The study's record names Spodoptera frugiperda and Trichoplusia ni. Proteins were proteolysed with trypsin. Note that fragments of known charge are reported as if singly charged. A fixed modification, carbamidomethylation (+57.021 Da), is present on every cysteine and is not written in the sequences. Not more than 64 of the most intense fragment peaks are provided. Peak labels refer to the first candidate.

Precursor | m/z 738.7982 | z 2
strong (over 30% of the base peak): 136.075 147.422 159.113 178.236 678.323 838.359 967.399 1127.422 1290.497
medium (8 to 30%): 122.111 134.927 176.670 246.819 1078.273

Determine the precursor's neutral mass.
The neutral mass is 1475.582 Da, from (m/z − 1.00728) × 2.

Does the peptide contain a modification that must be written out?
None to report.

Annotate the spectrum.
678.323 is y5; 838.359 is y6; 967.399 is y7; 1127.422 is y8; 1290.497 is y9; 159.113 is a2; 136.075 is Imm-Y

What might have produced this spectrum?
SVYCECPNYER (prob. 0.99)

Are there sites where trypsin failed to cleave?
No missed cleavages.

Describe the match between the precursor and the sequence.
Since the calculated m/z is 738.7978, the error works out to +0.6 ppm.